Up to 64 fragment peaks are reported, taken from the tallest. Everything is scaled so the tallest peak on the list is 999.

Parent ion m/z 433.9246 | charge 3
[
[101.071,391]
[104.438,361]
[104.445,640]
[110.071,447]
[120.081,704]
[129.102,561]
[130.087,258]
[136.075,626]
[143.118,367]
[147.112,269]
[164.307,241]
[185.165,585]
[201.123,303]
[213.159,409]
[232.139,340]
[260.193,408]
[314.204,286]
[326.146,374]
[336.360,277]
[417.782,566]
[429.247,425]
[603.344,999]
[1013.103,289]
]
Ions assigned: {"Q immonium": 101.071, "y1-H2O+": 129.102, "y1-NH3+": 130.087, "y1+": 147.112, "a2+": 185.165, "b2+": 213.159, "y2+": 260.193, "b3+": 314.204, "y7+": 603.344}
Ranked matches:
1. VLTAQALGGTGALK (good)
PTMs: none | Formula: C57H102N16O18 | Theoretical neutral mass: 1298.7558 Da | Error: -2.9 ppm | Matched intensity: 41% | Bonds covered: 5 of 13 | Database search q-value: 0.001 | Source protein: Aminotransferase (L490_2057, A0ABR4R9V7) | Position in protein: 98-111

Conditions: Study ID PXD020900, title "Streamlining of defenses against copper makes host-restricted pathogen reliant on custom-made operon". Species: Bordetella bronchiseptica. Sample conditions: material: cells; medium: Stainer-Scholte medium. The sample was digested using trypsin. Mass spectrometer: Q Exactive.